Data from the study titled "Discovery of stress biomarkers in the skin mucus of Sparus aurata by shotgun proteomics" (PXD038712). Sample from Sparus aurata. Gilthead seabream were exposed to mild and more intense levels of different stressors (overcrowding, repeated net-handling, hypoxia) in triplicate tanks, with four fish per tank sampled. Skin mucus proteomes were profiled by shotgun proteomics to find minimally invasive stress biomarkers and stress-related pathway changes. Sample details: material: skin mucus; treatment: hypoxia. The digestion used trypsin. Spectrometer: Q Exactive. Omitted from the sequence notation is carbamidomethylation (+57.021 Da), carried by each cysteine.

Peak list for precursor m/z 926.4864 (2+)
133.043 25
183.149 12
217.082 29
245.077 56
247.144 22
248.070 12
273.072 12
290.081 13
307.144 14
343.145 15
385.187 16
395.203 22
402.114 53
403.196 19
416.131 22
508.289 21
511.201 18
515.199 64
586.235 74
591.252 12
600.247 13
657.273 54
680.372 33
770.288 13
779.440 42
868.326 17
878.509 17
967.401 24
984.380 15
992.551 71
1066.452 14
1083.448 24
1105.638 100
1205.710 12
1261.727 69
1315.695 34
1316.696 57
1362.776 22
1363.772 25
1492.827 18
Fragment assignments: 395.203 (y3+ +YGR); 508.289 (y4+ +L); 680.372 (y6+ +TA); 779.440 (y7+ +V); 878.509 (y8+ +V); 992.551 (y9+ +N); 1105.638 (y10+ +I); 1261.727 (y12+ +GV); 1362.776 (y13+ +T); 343.145 (b3-H2O+); 133.043 (Imm-C(cam)); 1363.772 (y13+ M+1)
Proposed sequence: LSCETGVINVVTALYGR, probability 99%
Mods: only the fixed ones
Elemental formula: C80H134N22O26S
Theoretical neutral mass: 1850.9560 Da
Error: +1.2 ppm
Bonds covered: 9 of 16
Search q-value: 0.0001
Taxon: Sparus aurata